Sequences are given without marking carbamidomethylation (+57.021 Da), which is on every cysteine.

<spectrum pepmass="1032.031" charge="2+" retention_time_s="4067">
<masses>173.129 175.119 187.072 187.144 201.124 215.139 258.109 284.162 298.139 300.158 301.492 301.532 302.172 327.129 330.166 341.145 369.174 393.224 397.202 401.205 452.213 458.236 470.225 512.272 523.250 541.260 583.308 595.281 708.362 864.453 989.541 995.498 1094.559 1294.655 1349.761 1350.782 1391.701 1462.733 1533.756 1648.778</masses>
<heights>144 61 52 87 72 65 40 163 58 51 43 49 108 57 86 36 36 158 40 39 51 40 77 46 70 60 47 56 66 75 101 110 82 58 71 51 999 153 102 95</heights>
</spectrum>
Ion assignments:
  173.13 a2
  175.12 y1
  187.07 int DA
  187.14 int IT-28
  201.12 b2
  215.14 int IT
  258.11 int DAA
  284.16 b3-18
  298.14 int PAE
  302.17 b3
  330.17 int TID
  369.17 int APAE
  393.22 y3
  401.21 int TIDA
  512.27 b5-18
  583.31 b6-18
  595.28 y5
  708.36 y6
  864.45 y8
  995.50 y9
  1094.56 y10
  1294.66 y12
  1391.70 y13
  1462.73 y14
  1533.76 y15
  1648.78 y16
Shortlist: {"SITIDAAPAEVMGVISDFAR": 0.99}
Mods: none
Intensity explained: 79%
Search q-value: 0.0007
Taxon: Streptomyces peucetius
Neutral mass: 2062.047 Da
Stretches of unproven order: S1-I2, A9-E10, G13-V14, S16-D17, F18-A19

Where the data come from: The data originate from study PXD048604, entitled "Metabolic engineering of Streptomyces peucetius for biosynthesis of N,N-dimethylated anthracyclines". Sample origin: Streptomyces peucetius subsp. caesius. Digestion: trypsin. These are HCD spectra acquired on Q Exactive HF.